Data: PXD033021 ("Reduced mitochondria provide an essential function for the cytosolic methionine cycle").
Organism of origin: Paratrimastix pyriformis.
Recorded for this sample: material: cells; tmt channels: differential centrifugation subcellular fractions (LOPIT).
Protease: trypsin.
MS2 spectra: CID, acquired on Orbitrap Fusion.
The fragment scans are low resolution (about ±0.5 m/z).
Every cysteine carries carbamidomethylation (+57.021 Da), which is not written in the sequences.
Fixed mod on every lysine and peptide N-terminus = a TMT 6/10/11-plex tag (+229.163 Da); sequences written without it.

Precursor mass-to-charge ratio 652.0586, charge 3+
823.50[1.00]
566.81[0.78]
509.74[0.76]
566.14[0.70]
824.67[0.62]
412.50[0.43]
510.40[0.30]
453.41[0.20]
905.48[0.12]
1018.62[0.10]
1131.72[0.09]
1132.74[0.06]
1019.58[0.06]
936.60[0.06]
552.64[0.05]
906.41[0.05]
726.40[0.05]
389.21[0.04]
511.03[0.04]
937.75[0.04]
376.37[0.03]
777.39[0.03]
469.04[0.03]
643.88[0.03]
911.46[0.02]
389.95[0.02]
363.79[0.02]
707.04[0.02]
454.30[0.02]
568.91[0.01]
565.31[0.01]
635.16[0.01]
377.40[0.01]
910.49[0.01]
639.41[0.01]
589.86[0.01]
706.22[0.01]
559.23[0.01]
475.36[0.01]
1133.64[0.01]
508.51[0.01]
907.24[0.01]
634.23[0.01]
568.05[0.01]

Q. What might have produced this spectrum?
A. VTEFAQLIPPELVIR
Confidence: high, 99%

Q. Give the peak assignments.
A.
m/z 389.21: b5++
m/z 412.50: y7++
m/z 453.41: b6++
m/z 469.04: y8++
m/z 509.74: b7++
m/z 566.81: b8++
m/z 726.40: y6
m/z 777.39: b5
m/z 823.50: y7
m/z 824.67: y7 M+1
m/z 905.48: b6
m/z 906.41: b6 M+1
m/z 936.60: y8
m/z 937.75: y8 M+1
m/z 1018.62: b7
m/z 1019.58: b7 M+1
m/z 1131.72: b8
m/z 1132.74: b8 M+1

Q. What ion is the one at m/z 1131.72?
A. m/z 1131.72 is b8: the first 8 residues (VTEFAQLI), charge 1+.

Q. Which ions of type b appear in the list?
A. b5, b6, b7 and b8.